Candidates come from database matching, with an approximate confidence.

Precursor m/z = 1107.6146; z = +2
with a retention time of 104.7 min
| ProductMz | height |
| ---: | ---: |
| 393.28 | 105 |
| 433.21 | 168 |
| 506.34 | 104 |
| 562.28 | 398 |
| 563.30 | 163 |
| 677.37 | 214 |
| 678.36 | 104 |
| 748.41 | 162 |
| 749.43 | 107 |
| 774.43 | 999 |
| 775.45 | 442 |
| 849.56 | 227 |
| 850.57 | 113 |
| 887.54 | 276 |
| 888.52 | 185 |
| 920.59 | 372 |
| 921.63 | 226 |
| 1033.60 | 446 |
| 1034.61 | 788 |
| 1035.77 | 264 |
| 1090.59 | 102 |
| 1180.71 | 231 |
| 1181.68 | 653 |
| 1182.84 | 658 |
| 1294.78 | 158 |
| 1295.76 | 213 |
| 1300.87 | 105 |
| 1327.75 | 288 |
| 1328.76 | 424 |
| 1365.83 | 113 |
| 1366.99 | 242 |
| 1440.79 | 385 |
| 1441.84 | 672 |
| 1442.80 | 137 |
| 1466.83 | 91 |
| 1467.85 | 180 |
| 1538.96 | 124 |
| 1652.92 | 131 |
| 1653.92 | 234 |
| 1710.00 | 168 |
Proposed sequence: (+229.16)-YLGNATAIFFLPDEGK(+229.16) (99%)
Modifications: a TMT 6/10/11-plex tag on the N-terminus and a TMT 6/10/11-plex tag on K16
Chemical formula: C99[13C]8H162N20[15N]2O28
Monoisotopic mass: 2213.2138 Da
Protein's organism: Homo sapiens
Precursor neutral mass: 2213.215 Da
Interpreted peaks:
y2	433.21
y3	562.28
y5	774.43
y6	887.54
y7	1034.61
y8	1181.68
y9	1294.78
y10	1365.83
y11	1466.83
b1	393.28
b2	506.34
b5	748.41
b6	849.56
b7	920.59
b8	1033.60
b9	1180.71
b10	1327.75
b11	1440.79
b13	1652.92
y4 or b4	677.37
y5 iso1	775.45
b6 iso1	850.57
y6 iso1	888.52
b7 iso1	921.63
y7 iso1	1035.77

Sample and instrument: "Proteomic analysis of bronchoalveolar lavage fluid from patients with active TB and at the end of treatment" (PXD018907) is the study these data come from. Taxonomy: Homo sapiens. Cleavage enzyme: trypsin. These are CID spectra acquired on Orbitrap Fusion Lumos. MS2 resolution: low (0.5 m/z tolerance).